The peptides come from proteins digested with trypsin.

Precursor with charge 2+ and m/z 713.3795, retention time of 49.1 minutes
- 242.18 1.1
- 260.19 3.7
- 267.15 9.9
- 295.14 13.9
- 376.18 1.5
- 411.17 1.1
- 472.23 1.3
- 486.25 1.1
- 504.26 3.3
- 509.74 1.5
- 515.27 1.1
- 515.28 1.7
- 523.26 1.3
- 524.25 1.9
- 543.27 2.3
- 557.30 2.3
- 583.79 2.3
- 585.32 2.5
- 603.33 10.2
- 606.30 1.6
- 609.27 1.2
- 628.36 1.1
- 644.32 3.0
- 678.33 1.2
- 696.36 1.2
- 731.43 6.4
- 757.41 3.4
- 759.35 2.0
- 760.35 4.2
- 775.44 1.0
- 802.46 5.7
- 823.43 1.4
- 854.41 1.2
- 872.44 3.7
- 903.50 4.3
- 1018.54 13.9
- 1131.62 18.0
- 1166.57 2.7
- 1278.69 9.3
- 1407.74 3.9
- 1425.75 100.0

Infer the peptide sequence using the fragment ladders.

The precursor at m/z 713.3795, charge 2+, has a neutral mass of 1424.744 Da.

y ions in order from the C-terminus, measured from water plus a proton (19.018):
y2 260.19: +241.17 = a gap consistent with K + L/I
y4 504.26: +244.07 = a gap consistent with D + E, or M(+15.99) + P
y5 603.33: +99.07 = V
y6 731.43: +128.10 = K
y7 802.46: +71.03 = A
y8 903.50: +101.04 = T
y9 1018.54: +115.04 = D
y10 1131.62: +113.08 = L/I
y11 1278.69: +147.07 = F
Delta mass, final y ion to intact peptide (MH+): 147.06 = F

b ions in order from the N-terminus, measured from a proton (1.007):
b2 295.14: +294.13 = possibly F + F
b4 523.26: +228.12 = a gap consistent with D + L/I, or E + V
b? 823.43: +300.17 = residues not identified by this step
b? 1166.57: +343.14 = residues not identified by this step
Delta mass, final b ion to full peptide (MH+ minus water): 241.17 = a gap consistent with K + L/I

These singly charged ions give only part of the sequence: FFLDTAKV[244.07][241.17]. Each L may be isoleucine.

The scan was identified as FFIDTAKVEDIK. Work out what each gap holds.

Gap 244.07 -> ED (244.070)
Gap 241.17 -> IK (241.179)
The peptide's calculated mass is 1424.755 Da.

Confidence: 99%
Peak assignments:
260.19 → y2
267.15 → a2
295.14 → b2
486.25 → y4-H2O
504.26 → y4
523.26 → b4
557.30 → y10-H2O(2+)
583.79 → b10(2+)
585.32 → y5-H2O
603.33 → y5
606.30 → b5-H2O
731.43 → y6
802.46 → y7
823.43 → b7
903.50 → y8
1018.54 → y9
1131.62 → y10
1166.57 → b10
1278.69 → y11
1425.75 → p